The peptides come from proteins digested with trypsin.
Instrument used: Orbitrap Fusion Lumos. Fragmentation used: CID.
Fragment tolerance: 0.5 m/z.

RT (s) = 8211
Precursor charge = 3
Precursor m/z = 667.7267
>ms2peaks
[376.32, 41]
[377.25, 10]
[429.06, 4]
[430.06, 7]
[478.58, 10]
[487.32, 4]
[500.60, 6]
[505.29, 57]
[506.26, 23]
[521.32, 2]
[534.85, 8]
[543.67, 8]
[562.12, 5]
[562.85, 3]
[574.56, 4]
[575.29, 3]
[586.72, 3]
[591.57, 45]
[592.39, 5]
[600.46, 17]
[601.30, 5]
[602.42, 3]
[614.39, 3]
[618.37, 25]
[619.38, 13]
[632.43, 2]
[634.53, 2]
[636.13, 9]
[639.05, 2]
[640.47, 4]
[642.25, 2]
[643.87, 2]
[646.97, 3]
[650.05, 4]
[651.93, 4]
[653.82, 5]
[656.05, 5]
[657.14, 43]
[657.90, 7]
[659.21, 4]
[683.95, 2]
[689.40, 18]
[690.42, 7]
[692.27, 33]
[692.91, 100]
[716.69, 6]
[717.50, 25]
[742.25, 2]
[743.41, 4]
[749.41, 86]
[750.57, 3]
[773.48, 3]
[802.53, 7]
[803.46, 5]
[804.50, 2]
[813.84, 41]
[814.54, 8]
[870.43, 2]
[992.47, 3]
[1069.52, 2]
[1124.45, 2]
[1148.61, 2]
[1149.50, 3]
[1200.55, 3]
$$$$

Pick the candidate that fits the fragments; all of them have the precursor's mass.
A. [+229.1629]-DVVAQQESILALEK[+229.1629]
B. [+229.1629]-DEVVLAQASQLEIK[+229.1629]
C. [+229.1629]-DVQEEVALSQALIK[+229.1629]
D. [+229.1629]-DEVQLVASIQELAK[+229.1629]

The answer is A, [+229.1629]-DVVAQQESILALEK[+229.1629]. Matched b and y ions per candidate: 9 for A, 3 for B, 4 for C and 3 for D.

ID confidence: 0.99
What each peak is:
- 749.41: b12++
- 505.29: y2
- 591.57: b9-H2O++
- 657.14: b10++
- 376.32: y1
- 813.84: b13++
- 692.27: b11++
- 618.37: y3
- 506.26: y2 isotope
- 689.40: y4
- 600.46: b9++
- 619.38: y3 isotope
- 377.25: y1 isotope
- 534.85: b8-H2O++
- 690.42: y4 isotope
- 802.53: y5
- 487.32: y2-H2O
- 614.39: b4
- 1069.52: b8-NH3
- 870.43: b6